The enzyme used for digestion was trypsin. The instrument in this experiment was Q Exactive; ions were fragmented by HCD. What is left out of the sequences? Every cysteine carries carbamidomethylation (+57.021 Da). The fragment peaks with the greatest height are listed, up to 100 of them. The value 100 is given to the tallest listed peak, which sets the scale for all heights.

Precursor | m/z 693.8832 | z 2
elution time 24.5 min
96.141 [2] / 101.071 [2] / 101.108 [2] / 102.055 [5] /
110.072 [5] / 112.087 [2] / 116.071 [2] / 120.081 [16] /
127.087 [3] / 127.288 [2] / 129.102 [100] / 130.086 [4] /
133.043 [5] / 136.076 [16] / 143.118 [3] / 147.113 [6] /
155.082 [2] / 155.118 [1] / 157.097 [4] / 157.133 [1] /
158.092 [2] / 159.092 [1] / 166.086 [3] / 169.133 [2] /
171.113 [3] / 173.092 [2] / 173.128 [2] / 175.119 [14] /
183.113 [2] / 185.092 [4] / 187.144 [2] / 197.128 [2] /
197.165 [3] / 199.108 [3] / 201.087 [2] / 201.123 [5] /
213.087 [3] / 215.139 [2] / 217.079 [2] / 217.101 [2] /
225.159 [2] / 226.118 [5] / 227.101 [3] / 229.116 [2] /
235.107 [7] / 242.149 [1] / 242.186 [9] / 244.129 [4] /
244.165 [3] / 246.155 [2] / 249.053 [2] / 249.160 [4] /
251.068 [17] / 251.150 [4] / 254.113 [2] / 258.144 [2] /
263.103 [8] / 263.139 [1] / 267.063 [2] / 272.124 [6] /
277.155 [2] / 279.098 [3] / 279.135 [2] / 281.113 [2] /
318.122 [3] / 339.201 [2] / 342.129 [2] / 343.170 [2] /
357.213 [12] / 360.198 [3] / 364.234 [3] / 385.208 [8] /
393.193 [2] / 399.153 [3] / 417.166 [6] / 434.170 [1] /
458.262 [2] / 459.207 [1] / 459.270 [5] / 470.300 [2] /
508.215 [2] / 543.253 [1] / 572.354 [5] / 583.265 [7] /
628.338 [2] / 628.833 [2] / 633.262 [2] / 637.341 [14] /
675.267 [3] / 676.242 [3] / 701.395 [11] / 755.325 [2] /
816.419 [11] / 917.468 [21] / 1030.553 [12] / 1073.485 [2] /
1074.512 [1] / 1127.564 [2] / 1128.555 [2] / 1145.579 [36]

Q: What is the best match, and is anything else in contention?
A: IKDLTDEIVNAR
Chance of being right: 0.99
Competing matches: none

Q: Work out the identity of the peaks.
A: y10 (1145.579) | y8 (917.468) | y1 (175.119) | y11²⁺ (637.341) | b3 (357.213) | y9 (1030.553) | y6 (701.395) | y7 (816.419) | b2 (242.186) | y4 (459.270) | y5 (572.354) | imm. E (102.055) | y3 (360.198) | b3-H2O (339.201) | y2 (246.155) | y1-NH3 (158.092) | y10-NH3 (1128.555) | b2-NH3 (225.159) | y10-H2O (1127.564) | y11-NH3²⁺ (628.833) | imm. R-NH3 (112.087) | y3-NH3 (343.170) | imm. K (101.108) | y11-H2O²⁺ (628.338) | int. KDLT (458.262) | b4 (470.300) | int. LTDE (459.207)

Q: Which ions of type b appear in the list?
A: b2, b3 and b4.

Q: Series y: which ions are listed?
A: y1, y2, y3, y4, y5, y6, y7, y8, y9, y10 and y11.

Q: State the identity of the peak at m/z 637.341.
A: The annotation at m/z 637.341 is y11²⁺, which stands for the last 11 residues (KDLTDEIVNAR), charge 2+.

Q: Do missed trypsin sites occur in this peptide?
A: The sequence shows 1: after K2.